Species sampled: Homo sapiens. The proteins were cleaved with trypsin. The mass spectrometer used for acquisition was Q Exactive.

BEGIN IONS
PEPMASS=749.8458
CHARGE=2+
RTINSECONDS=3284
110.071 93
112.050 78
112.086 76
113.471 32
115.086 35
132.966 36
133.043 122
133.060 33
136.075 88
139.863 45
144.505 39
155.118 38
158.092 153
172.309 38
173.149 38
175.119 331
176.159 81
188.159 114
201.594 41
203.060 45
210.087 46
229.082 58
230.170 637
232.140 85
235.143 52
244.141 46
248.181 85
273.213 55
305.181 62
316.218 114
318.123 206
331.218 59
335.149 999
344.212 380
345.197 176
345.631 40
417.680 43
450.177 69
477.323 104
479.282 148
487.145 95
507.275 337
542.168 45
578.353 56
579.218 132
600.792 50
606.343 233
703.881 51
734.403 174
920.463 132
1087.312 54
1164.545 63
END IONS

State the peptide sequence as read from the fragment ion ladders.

Precursor m/z 749.8458 at 2+ works out to 1497.677 Da neutral mass.

y series, read from the C-terminus, starting from water plus a proton (19.018):
y1 175.119: +156.101 = R
y2 335.149: +160.030 = C(+57.02)
y3 450.177: +115.028 = D
y4 579.218: +129.041 = E
Subtract the last y ion from the whole peptide (MH+): 919.47 = an open gap

With a proton (1.007) as the starting point, the b ladder from the N-terminus reads:
b1 344.212: +343.205 = N with the terminal +229.16
b2 507.275: +163.063 = Y
b3 606.343: +99.068 = V
b4 734.403: +128.060 = Q
b ion 920.463: +186.060 = tentatively W, or A + D, or E + G, order unknown
b ion 1164.545: +244.082 = tentatively D + E, or M(+15.99) + P, order unknown
From the last b ion to the whole peptide (MH+, less water): 316.13 = tentatively C(+57.02) + R, order unknown

Partial sequence: (+229.16)-NYVQ[gap 186.060]EDC(+57.02)R.

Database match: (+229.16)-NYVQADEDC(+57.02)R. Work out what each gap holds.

The gap of 186.060 is AD, calculated 186.064.
The peptide's calculated mass is 1497.672 Da.

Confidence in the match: secure, 99%
Peaks accounted for:
ion	m/z
imm R-NH3	112.086
imm C(cam)	133.043
imm Y	136.075
y1-NH3	158.092
y1	175.119
cleaved tag	230.170
a1	316.218
y2-NH3	318.123
y2	335.149
b1	344.212
y3	450.177
a2	479.282
b2	507.275
a3	578.353
y4	579.218
b3	606.343
b4	734.403
b6	920.463
b8	1164.545